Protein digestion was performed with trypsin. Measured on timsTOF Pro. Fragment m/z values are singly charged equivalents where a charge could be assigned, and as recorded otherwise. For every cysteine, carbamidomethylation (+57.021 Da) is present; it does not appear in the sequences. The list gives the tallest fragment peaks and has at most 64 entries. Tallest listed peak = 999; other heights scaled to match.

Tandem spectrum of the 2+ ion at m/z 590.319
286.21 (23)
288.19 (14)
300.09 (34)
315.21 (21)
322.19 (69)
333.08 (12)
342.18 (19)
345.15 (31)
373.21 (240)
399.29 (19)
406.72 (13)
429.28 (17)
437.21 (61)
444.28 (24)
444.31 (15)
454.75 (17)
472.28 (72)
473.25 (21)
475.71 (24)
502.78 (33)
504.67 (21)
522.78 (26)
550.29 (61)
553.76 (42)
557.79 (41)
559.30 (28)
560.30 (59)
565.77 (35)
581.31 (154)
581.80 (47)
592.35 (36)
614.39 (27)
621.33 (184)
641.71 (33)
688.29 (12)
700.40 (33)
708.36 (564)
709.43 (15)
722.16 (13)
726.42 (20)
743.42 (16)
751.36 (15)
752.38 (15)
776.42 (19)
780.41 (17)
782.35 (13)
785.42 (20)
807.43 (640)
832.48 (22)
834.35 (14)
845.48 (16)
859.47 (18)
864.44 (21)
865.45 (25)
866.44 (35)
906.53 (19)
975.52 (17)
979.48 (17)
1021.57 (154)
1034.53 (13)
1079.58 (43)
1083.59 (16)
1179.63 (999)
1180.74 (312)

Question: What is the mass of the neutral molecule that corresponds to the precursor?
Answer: 1178.623 Da; that is (m/z − 1.00728) times 2.

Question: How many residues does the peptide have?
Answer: 10 amino acid residues.

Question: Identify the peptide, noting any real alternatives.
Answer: TGK[hydroxyisobutyryl]VSAIDFR [0.90]

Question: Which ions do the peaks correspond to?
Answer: y2+ at 322.19 | y3+ at 437.21 | y4+ at 550.29 | y5+ at 621.33 | y6+ at 708.36 | y7+ at 807.43 | y8+ at 1021.57 | b3+ at 373.21 | b4+ at 472.28 | b5+ at 559.30 | b7+ at 743.42 | y8-NH3++ at 502.78 | a4+ at 444.28 | precursor-H2O++ at 581.31 | precursor-NH3++ at 581.80 | precursor+ at 1179.63